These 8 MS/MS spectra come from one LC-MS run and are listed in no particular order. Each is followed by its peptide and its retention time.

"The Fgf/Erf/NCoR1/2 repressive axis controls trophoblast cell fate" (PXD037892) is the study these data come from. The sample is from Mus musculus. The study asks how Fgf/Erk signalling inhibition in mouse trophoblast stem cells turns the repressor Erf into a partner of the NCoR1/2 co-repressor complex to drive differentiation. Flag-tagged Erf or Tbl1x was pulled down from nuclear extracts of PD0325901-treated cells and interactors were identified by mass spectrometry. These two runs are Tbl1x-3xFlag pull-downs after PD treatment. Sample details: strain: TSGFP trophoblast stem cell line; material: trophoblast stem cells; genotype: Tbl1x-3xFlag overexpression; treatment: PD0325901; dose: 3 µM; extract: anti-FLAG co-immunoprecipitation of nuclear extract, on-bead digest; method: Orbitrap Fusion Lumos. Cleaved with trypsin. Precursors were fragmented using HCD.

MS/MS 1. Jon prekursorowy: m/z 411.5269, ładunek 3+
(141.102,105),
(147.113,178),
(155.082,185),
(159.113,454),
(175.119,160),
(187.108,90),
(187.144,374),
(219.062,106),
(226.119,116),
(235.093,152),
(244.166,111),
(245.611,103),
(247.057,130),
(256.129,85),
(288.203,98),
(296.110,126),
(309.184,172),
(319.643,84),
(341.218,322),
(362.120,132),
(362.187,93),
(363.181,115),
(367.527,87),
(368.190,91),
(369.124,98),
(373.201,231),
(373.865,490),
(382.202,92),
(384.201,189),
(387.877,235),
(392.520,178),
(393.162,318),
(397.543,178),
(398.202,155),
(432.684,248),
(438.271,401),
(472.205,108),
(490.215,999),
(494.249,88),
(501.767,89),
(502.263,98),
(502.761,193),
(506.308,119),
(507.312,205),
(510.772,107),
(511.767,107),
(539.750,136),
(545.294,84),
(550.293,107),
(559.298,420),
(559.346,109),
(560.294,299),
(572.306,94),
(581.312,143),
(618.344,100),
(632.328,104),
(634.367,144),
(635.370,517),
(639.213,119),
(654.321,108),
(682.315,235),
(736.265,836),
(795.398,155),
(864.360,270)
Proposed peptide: GPTIKPC[Methylthio]PPC[Methylthio]K (very strong)
Explained peaks:
* 147.113 = y1
* 155.082 = b2
* 245.611 = y4²⁺
* 256.129 = b3
* 296.110 = y2
* 363.181 = b7-H2O²⁺
* 392.520 = y10³⁺
* 393.162 = y3
* 432.684 = y7²⁺
* 472.205 = y4-H2O
* 490.215 = y4
* 539.750 = y9²⁺
* 639.213 = y5
* 736.265 = y6
* 864.360 = y7
Recorded at 79.6 min

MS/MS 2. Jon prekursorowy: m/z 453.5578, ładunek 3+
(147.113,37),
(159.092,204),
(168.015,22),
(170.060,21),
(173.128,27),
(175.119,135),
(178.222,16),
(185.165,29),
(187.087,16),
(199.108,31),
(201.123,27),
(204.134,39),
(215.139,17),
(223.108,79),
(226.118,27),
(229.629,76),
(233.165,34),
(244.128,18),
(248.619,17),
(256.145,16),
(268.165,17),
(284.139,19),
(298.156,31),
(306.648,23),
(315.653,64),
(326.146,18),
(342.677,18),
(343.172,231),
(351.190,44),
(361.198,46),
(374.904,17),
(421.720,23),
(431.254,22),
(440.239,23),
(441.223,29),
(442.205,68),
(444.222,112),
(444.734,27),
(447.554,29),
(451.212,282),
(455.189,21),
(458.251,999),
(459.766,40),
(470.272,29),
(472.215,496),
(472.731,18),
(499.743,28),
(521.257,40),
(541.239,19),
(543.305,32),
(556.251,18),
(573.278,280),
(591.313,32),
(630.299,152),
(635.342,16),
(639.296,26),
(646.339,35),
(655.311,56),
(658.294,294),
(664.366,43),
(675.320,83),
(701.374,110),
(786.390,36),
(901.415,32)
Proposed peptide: RADEWKDPWR (very strong)
Explained peaks:
* 159.092 = immonium W
* 175.119 = y1
* 229.629 = y3²⁺
* 244.128 = internal KD
* 256.145 = internal PW-CO
* 284.139 = internal PW
* 326.146 = b3-NH3
* 342.677 = y5-NH3²⁺
* 343.172 = b3
* 351.190 = y5²⁺
* 361.198 = y2
* 440.239 = y3-H2O
* 441.223 = y3-NH3
* 442.205 = b7-H2O²⁺
* 444.222 = a4
* 447.554 = parent-H2O³⁺
* 451.212 = b7²⁺
* 455.189 = b4-NH3
* 458.251 = y3
* 472.215 = b4
* 499.743 = b8²⁺
* 556.251 = y4-NH3
* 573.278 = y4
* 630.299 = a5
* 658.294 = b5
* 701.374 = y5
* 786.390 = b6
* 901.415 = b7
Recorded at 72.4 min

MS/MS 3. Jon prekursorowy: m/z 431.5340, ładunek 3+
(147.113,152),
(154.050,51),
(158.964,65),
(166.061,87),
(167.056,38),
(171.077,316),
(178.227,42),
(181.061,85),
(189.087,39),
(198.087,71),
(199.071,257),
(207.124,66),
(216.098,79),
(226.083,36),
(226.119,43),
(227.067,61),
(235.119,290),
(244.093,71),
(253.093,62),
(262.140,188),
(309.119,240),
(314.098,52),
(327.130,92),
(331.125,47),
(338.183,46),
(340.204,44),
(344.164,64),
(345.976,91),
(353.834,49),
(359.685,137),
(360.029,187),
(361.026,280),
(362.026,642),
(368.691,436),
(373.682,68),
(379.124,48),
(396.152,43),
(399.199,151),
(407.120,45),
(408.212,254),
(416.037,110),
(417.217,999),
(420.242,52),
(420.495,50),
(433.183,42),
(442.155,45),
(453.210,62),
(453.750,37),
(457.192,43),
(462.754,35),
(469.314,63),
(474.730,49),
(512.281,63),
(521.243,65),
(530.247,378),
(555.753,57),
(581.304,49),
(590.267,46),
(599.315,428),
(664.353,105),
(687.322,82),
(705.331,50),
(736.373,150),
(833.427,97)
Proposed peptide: ESQDPHSIHDK (very strong)
Explained peaks:
* 147.113 = y1
* 189.087 = a2
* 198.087 = internal SQ-H2O
* 199.071 = b2-H2O
* 207.124 = internal PH-CO
* 216.098 = internal SQ
* 235.119 = internal PH
* 244.093 = internal QD
* 253.093 = internal HD
* 262.140 = y2
* 327.130 = b3-H2O
* 331.125 = internal SQD
* 338.183 = internal HSI
* 359.685 = y6-H2O²⁺
* 368.691 = y6²⁺
* 399.199 = y3
* 408.212 = y7-H2O²⁺
* 417.217 = y7²⁺
* 442.155 = b4-H2O
* 453.210 = internal SIHD
* 474.730 = y8²⁺
* 512.281 = y4
* 530.247 = y9-NH3²⁺
* 581.304 = y5-H2O
* 599.315 = y5
* 687.322 = internal PHSIHD
* 736.373 = y6
* 833.427 = y7
Recorded at 11.7 min

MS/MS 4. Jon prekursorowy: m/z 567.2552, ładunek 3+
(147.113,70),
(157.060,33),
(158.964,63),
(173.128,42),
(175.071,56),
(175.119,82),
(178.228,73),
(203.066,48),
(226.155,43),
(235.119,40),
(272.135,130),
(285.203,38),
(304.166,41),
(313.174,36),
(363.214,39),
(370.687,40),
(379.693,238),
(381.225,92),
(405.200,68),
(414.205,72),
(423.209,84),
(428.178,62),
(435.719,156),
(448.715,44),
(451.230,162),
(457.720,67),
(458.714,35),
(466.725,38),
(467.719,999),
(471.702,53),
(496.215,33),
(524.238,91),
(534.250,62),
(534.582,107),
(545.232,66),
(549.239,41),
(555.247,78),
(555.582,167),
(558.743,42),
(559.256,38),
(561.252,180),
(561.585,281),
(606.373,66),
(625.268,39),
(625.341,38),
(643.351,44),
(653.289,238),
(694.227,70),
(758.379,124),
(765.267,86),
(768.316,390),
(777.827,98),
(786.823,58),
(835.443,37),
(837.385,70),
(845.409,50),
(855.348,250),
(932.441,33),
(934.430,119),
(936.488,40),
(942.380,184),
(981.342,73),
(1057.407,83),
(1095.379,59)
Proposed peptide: RKPSSSDSSDSDFER (very strong)
Explained peaks:
* 157.060 = internal SS-H2O
* 175.071 = internal SS
* 175.119 = y1
* 203.066 = internal SD
* 226.155 = internal KP
* 285.203 = b2
* 313.174 = b6-H2O²⁺
* 370.687 = b7-H2O²⁺
* 379.693 = b7²⁺
* 414.205 = b8-H2O²⁺
* 423.209 = b8²⁺
* 428.178 = y7²⁺
* 451.230 = y3
* 457.720 = b9-H2O²⁺
* 466.725 = b9²⁺
* 524.238 = b10²⁺
* 561.252 = parent-H2O³⁺
* 561.585 = parent-NH3³⁺
* 625.268 = b12²⁺
* 625.341 = b6-H2O
* 643.351 = b6
* 653.289 = y5
* 758.379 = b7
* 768.316 = y6
* 845.409 = b8
* 855.348 = y7
* 932.441 = b9
* 942.380 = y8
* 1057.407 = y9
Recorded at 20.3 min

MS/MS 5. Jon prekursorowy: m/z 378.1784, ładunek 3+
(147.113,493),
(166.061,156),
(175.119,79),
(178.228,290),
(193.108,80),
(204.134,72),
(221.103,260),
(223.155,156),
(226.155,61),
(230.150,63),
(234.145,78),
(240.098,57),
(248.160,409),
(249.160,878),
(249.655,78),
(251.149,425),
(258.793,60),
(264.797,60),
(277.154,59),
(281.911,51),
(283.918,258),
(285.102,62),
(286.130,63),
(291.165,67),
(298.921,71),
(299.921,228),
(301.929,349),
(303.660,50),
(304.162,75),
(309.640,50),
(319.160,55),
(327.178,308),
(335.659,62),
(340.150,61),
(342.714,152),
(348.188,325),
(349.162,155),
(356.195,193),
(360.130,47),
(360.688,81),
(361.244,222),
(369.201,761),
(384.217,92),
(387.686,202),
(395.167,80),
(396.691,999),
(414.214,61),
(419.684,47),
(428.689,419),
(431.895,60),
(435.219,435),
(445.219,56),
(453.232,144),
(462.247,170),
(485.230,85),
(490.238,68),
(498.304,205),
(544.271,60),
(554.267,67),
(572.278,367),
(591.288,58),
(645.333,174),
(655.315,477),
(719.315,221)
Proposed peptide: YLHM[Oxidation]HSGGSK (very strong)
Explained peaks:
* 147.113 = y1
* 234.145 = y2
* 249.160 = a2
* 277.154 = b2
* 286.130 = y8³⁺
* 291.165 = y3
* 348.188 = y4
* 396.691 = y8-CH4SO²⁺
* 414.214 = b3
* 419.684 = y8-H2O²⁺
* 428.689 = y8²⁺
* 435.219 = y5
* 453.232 = y9-CH4SO²⁺
* 485.230 = y9²⁺
* 554.267 = y6-H2O
* 572.278 = y6
* 655.315 = y7-CH4SO
* 719.315 = y7
Recorded at 8.0 min

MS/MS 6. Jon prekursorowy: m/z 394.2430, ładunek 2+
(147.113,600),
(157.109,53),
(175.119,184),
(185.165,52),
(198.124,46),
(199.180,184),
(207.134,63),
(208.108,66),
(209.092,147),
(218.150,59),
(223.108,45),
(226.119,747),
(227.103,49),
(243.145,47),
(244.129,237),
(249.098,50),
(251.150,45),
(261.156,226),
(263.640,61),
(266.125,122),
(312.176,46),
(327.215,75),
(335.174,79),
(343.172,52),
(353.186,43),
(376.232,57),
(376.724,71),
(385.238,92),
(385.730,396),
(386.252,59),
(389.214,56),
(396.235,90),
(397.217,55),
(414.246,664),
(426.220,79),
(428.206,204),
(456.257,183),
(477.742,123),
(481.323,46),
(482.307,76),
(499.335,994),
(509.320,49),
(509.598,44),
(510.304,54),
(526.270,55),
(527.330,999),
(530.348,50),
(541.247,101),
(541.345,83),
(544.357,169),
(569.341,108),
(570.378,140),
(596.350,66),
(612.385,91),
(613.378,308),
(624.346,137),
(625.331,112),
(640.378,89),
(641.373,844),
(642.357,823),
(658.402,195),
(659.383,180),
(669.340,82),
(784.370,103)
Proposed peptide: RLGSLNK (very strong)
Explained peaks:
* 147.113 = y1
* 243.145 = y2-H2O
* 244.129 = y2-NH3
* 261.156 = y2
* 327.215 = b3
* 385.238 = parent-H2O²⁺
* 385.730 = parent-NH3²⁺
* 386.252 = a4
* 396.235 = b4-H2O
* 397.217 = b4-NH3
* 414.246 = b4
* 499.335 = a5
* 509.320 = b5-H2O
* 510.304 = b5-NH3
* 527.330 = b5
* 613.378 = a6
* 624.346 = b6-NH3
* 641.373 = b6
Probably mixed in: IIVADKDNHR (3+, m/z 394.22): y1 175.119, y2 312.176, y3 426.220, y4 541.247, y5 669.340, y6 784.370
Recorded at 18.7 min

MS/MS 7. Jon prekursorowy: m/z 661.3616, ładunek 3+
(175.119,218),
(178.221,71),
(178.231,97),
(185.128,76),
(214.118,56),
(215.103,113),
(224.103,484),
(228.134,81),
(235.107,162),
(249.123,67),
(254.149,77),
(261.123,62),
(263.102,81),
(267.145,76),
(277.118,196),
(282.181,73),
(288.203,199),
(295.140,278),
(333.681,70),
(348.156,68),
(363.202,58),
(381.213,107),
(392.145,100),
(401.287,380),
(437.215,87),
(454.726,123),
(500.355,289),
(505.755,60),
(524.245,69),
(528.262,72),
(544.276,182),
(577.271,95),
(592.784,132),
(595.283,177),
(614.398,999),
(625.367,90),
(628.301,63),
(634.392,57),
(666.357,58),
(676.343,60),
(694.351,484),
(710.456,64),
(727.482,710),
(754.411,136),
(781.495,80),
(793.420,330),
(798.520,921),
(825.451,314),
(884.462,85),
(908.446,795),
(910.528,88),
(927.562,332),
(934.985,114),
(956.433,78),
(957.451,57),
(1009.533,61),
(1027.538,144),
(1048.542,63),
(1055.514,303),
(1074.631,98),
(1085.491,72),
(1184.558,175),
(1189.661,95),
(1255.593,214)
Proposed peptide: GEIHSAVVDFEALNVIIR (very strong)
Explained peaks:
* 175.119 = y1
* 185.128 = internal AL
* 214.118 = internal NV
* 215.103 = internal VD
* 228.134 = internal LN
* 235.107 = internal DF-CO
* 249.123 = internal FE-CO
* 263.102 = internal DF
* 277.118 = internal FE
* 288.203 = y2
* 348.156 = internal FEA
* 392.145 = internal DFE
* 401.287 = y3
* 437.215 = b4
* 454.726 = b9²⁺
* 500.355 = y4
* 524.245 = b5
* 528.262 = b10²⁺
* 577.271 = b6-H2O
* 592.784 = b11²⁺
* 595.283 = b6
* 614.398 = y5
* 628.301 = b12²⁺
* 666.357 = a7
* 676.343 = b7-H2O
* 694.351 = b7
* 710.456 = y6-NH3
* 727.482 = y6
* 781.495 = y7-NH3
* 793.420 = b8
* 798.520 = y7
* 908.446 = b9
* 910.528 = y8-NH3
* 927.562 = y8
* 1055.514 = b10
* 1074.631 = y9
* 1184.558 = b11
* 1189.661 = y10
* 1255.593 = b12
Recorded at 159.2 min

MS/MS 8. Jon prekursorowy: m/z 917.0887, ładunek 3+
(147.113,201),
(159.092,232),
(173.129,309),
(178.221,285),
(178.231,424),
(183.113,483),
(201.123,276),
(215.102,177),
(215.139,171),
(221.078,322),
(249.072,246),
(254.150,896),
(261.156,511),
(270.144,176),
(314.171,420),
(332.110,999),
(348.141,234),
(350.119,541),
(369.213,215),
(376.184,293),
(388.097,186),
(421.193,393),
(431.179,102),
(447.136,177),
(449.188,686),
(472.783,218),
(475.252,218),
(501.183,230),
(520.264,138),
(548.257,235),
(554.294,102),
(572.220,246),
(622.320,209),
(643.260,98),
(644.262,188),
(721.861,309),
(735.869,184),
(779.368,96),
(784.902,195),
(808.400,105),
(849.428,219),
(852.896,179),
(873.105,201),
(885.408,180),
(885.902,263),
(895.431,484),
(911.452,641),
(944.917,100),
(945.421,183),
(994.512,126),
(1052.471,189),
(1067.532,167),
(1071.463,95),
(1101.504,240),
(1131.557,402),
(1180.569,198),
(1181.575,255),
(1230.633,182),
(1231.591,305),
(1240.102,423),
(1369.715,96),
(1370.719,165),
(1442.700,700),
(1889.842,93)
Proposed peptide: VTC[Methylthio]VVVDVSEDDPDVHVSWFVDNK (very strong)
Explained peaks:
* 147.113 = y1
* 159.092 = immonium W
* 173.129 = a2
* 183.113 = b2-H2O
* 201.123 = b2
* 215.102 = internal VD
* 221.078 = internal C[Methylthio]V-CO
* 249.072 = internal C[Methylthio]V
* 261.156 = y2
* 314.171 = internal VVD
* 332.110 = b3-H2O
* 348.141 = internal C[Methylthio]VV
* 350.119 = b3
* 376.184 = y3
* 421.193 = a4
* 431.179 = b4-H2O
* 447.136 = internal SEDD
* 449.188 = b4
* 475.252 = y4
* 520.264 = a5
* 548.257 = b5
* 622.320 = y5
* 721.861 = y12²⁺
* 779.368 = y13²⁺
* 808.400 = y6
* 895.431 = y7
* 944.917 = y16²⁺
* 945.421 = y16²⁺ 13C
* 1101.504 = y19²⁺
* 1131.557 = y9
* 1230.633 = y10
* 1442.700 = y12
Recorded at 181.7 min